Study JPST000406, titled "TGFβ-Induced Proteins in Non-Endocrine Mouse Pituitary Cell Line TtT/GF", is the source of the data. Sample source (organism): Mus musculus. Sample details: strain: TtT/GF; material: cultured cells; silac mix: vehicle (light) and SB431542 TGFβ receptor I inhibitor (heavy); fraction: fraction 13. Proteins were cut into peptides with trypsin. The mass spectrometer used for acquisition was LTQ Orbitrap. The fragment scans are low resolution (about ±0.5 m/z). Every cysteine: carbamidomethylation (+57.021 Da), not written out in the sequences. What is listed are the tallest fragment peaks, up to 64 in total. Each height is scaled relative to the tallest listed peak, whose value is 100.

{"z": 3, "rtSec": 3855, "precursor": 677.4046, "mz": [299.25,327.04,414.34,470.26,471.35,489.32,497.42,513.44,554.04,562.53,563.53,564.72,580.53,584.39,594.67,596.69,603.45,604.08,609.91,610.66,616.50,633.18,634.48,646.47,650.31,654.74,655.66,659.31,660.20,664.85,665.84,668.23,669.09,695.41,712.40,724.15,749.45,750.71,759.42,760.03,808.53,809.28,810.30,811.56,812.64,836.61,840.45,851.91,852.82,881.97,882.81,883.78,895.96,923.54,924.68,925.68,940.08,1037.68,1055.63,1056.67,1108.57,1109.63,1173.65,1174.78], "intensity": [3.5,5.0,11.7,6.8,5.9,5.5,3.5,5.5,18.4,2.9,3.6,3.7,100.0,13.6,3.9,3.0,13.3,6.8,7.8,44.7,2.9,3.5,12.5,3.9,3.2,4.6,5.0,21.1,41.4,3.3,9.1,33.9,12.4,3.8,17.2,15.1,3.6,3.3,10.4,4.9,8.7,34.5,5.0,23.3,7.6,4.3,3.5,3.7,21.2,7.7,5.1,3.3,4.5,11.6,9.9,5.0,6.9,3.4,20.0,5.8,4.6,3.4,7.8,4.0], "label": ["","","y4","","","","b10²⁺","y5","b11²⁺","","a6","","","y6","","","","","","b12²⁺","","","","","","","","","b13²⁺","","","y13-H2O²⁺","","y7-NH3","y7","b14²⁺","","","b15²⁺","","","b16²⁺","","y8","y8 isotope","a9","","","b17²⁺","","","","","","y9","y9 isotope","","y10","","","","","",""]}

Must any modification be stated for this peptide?
Yes, this peptide carries a heavy SILAC label on K1, a heavy SILAC label on K2 and a heavy SILAC label on K20.

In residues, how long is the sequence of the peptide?
20 residues long.

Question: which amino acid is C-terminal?
K (lysine).

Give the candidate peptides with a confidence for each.
K(+6.02)K(+6.02)PAGPSVSELIVQAVSSSK(+6.02) (confident)

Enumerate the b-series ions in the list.
b10, b11, b12, b13, b14, b15, b16 and b17.

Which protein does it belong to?
Histone H1.1 (H1-1, P43275), residues 35 to 54.